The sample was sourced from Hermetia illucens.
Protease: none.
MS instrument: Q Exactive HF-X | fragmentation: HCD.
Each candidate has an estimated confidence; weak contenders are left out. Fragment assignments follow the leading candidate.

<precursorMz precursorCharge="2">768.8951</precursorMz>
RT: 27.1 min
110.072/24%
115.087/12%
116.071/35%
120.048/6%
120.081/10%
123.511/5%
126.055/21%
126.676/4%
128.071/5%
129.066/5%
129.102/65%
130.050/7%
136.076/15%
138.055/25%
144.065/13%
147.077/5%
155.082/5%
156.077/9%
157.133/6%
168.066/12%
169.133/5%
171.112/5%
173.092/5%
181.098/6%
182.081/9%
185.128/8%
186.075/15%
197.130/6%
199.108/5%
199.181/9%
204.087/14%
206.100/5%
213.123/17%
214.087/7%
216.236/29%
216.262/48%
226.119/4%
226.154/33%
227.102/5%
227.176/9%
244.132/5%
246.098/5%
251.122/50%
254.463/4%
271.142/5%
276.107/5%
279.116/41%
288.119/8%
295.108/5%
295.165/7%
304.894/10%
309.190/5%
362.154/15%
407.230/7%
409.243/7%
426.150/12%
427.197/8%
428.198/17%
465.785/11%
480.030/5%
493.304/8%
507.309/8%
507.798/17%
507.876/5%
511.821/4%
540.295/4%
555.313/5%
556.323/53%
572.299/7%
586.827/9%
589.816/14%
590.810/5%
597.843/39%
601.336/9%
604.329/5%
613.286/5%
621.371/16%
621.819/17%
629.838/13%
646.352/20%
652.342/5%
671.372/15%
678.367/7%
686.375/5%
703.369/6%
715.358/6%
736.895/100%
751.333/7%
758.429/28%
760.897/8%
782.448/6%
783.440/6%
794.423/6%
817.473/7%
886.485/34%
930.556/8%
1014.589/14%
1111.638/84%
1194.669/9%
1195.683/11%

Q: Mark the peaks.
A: precursor-64^2 at 736.90, y9 at 1111.64, y9^2 at 556.32, a2 at 251.12, b2 at 279.12, y10-64^2 at 597.84, y7 at 886.49, y6 at 758.43, H immonium at 110.07, y8^2 at 507.80, b10^2 at 621.82, y5 at 621.37, Y immonium at 136.08, b3-64 at 362.15, y11-64^2 at 671.37, y8 at 1014.59, y10^2 at 629.84, b3 at 426.15, F immonium at 120.08, y10-64 at 1194.67, y1 at 182.08, y2 at 295.17, b11^2 at 678.37, y11^2 at 703.37, b6-64 at 715.36

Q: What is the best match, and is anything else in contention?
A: MFM[Oxidation]PKQHRVAIY
How sure: firm

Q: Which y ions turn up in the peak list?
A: y1, y2, y5, y6, y7, y8, y9, y10 and y11.

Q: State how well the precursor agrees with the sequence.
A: The m/z calculates to 768.8943, so the error is +1.0 ppm.